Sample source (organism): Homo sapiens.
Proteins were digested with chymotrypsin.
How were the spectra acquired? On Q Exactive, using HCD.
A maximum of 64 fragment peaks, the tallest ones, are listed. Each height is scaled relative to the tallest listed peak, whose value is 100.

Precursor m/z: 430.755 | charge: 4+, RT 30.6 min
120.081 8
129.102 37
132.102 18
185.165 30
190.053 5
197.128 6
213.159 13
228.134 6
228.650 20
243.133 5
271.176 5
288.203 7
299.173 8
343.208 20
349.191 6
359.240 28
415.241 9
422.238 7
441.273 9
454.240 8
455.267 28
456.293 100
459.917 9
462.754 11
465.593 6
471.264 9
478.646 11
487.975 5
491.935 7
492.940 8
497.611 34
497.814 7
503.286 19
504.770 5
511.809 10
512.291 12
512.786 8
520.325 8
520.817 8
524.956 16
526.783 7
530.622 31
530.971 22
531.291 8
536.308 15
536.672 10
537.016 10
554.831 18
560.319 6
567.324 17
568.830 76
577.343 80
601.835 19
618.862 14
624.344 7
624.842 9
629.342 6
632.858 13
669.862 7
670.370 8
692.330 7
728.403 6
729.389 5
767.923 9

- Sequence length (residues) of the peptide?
  Length: 15 residues.

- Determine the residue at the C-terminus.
  L/I, leucine or isoleucine.

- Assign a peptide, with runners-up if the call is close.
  {"LVSARRPELNQPARL": "99%"}

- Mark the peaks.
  {"y4": 456.293, "b10^2": 568.830, "a2": 185.165, "b8^2": 455.267, "y3": 359.240, "y4^2": 228.650, "y13^3": 503.286, "y1": 132.102, "y5-NH3": 567.324, "y14^3": 536.308, "b2": 213.159, "b11^2": 632.858, "b9^2": 511.809, "b11-NH3^2 isotope": 624.842, "b11^3": 422.238, "y2": 288.203, "b11-NH3^2": 624.344, "int. LN": 228.134, "b10-NH3^2": 560.319, "int. EL": 243.133, "y2-NH3": 271.176}

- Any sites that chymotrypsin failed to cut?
  The chain stayed uncut after L1 and L9, which makes 2.